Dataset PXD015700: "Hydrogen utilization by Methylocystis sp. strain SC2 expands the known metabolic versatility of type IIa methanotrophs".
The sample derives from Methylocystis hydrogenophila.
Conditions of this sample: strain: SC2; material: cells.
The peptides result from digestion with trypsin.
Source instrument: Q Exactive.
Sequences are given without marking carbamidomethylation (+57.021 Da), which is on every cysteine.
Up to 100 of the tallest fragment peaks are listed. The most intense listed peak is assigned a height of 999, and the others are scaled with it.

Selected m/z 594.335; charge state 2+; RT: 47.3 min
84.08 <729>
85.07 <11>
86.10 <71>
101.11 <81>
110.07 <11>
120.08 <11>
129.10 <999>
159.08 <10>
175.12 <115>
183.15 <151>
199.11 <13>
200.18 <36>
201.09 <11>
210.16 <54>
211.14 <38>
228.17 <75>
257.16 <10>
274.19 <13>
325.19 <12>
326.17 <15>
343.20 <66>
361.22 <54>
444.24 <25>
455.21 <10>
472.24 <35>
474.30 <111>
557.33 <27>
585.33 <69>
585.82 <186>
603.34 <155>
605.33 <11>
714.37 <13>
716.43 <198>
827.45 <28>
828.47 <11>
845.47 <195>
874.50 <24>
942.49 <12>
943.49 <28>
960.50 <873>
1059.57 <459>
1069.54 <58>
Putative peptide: KVDELELSVR (prob. 99%)
PTMs: none; Formula: C51H90N14O18; Explained intensity: 74%; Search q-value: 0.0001; Neutral mass: 1186.655 Da
Fragment annotation: 84.08 is K-NH3 immonium, 86.10 is L/I immonium, 101.11 is a1, 175.12 is y1, 200.18 is a2, 210.16 is b2-H2O, 211.14 is b2-NH3, 228.17 is b2, 257.16 is y2-NH3, 274.19 is y2, 325.19 is b3-H2O, 326.17 is b3-NH3, 343.20 is b3, 361.22 is y3, 444.24 is a4, 455.21 is b4-NH3, 472.24 is b4, 474.30 is y4, 557.33 is a5, 585.33 is b5, 585.82 is parent-NH3 2+, 603.34 is y5, 714.37 is b6, 716.43 is y6, 827.45 is b7, 845.47 is y7, 942.49 is y8-H2O, 960.50 is y8, 1059.57 is y9